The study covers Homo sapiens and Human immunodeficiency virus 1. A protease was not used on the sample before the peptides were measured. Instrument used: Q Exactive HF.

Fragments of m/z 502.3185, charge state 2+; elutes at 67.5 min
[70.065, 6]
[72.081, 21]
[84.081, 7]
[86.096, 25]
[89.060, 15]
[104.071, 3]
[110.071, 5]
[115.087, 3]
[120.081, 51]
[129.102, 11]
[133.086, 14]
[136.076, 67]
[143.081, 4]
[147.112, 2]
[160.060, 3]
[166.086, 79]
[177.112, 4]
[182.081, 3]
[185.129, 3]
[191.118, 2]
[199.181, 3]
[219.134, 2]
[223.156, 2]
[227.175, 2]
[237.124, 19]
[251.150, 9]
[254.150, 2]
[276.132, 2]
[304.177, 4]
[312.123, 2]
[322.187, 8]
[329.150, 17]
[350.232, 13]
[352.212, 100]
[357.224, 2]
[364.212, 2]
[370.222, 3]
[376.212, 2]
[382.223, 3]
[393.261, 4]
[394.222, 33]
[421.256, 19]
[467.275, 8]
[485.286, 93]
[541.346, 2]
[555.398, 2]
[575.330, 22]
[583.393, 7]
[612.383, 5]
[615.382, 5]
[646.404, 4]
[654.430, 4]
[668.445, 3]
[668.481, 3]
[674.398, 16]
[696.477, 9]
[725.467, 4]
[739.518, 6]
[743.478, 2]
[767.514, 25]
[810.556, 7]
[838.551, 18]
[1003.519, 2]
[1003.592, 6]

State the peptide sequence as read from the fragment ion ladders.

A precursor at m/z 502.3185 with charge 2+ means a neutral mass of 1002.622 Da.

b ladder as read from the N-terminus, with a proton (1.007) as the base:
b? 357.224: +356.217 = an unread stretch
b? 583.393: +226.169 = a gap consistent with L/I + L/I
b? 696.477: +113.084 = L/I
b? 767.514: +71.037 = A
b? 838.551: +71.037 = A
Last b ion to MH+ minus water: 147.07 = F

Result: (356.217 Da)(226.169 Da)LAAF, incomplete where a mass is shown. L stands for leucine or isoleucine, which have the same mass.

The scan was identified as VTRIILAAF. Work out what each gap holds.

VTR accounts for the 356.217 gap (calc. 356.217).
II accounts for the 226.169 gap (calc. 226.168).
Whole peptide: calculated 1002.623 Da, measured 1002.622.

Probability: 0.99
Labelled peaks: 72.081 (imm(V)), 86.096 (imm(L/I)), 120.081 (imm(F)), 166.086 (y1), 237.124 (y2), 357.224 (b3), 555.398 (a5), 583.393 (b5), 668.481 (a6), 696.477 (b6), 739.518 (a7), 767.514 (b7), 810.556 (a8), 838.551 (b8)